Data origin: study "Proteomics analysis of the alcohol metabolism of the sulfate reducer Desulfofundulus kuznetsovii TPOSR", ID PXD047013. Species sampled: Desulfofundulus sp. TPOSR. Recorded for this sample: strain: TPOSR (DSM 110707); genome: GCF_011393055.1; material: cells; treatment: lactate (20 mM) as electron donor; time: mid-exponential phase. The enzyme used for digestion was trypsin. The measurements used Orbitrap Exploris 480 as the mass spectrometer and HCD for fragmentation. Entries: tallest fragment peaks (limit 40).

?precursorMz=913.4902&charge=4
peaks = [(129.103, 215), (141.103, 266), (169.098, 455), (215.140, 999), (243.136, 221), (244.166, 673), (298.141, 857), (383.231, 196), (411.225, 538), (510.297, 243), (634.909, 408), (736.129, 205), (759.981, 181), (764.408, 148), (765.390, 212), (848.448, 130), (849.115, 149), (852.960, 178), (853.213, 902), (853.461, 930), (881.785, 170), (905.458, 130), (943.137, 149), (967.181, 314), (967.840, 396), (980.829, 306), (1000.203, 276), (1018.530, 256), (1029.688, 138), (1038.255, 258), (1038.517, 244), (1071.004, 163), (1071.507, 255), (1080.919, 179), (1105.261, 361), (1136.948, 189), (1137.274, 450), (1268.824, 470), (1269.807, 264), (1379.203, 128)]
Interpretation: EIPAEIVYEDEHVM[+15.9949]AFKDIHPAAPVHLLLIPK - strong, 90%
Molecular formula: C170H264N40O47S
Explained intensity: 51%
Cleavages seen: 8 of 31
Protein: Histidine triad (HIT) family protein (SAMN02745219_00078, A0A1M6AAM8)
Peak assignments: 129.103 = y1-18, 215.140 = a2, 243.136 = b2, 244.166 = y2, 298.141 = internal-PAE, 383.231 = a4, 411.225 = b4, 510.297 = internal-PAEIV, 634.909 = y12(2+), 759.981 = y14(2+), 852.960 = y30(4+), 967.181 = y25(3+), 1000.203 = y26(3+), 1029.688 = y9, 1080.919 = y28(3+), 1136.948 = y30(3+), 1137.274 = y30(3+) 13C, 1268.824 = y12